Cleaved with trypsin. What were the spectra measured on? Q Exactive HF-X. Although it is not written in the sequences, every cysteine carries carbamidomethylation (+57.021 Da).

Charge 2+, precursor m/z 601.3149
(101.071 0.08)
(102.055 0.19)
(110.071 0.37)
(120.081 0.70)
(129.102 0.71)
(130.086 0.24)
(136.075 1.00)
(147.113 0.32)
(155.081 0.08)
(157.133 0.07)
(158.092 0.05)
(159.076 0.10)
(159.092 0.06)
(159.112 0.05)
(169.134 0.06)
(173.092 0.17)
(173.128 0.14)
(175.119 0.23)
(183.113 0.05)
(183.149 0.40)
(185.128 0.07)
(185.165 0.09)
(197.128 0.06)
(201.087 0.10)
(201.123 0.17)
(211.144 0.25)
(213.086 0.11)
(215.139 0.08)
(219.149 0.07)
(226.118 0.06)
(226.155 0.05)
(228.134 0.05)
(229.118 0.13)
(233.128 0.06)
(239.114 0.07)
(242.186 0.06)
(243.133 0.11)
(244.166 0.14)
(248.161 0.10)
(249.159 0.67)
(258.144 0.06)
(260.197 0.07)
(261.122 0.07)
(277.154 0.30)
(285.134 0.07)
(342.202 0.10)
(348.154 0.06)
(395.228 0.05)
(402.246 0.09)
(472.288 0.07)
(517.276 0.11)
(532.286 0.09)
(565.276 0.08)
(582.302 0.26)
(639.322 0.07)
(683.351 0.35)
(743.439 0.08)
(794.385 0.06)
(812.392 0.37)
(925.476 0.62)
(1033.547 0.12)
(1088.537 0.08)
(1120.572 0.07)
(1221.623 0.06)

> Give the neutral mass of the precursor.
1200.615 Da = 2 × (m/z − 1.00728).

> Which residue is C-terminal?
R = arginine.

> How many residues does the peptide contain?
Its length is 9 residues.

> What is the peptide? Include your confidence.
LYLETPYFR
Est. probability: 99%

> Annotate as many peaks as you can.
102.055 imm(E), 120.081 imm(F), 136.075 imm(Y), 158.092 y1-NH3, 175.119 y1, 215.139 internal LE-CO, 233.128 internal PY-CO, 243.133 internal LE, 249.159 a2, 261.122 internal PY, 277.154 b2, 565.276 y4-NH3, 582.302 y4, 683.351 y5, 794.385 y6-H2O, 812.392 y6, 925.476 y7, 1088.537 y8

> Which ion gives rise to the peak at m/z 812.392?
The ion at m/z 812.392 is y6, corresponding to the last 6 residues (ETPYFR), charge 1+.

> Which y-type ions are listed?
y1, y4, y5, y6, y7 and y8.

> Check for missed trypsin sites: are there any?
None present.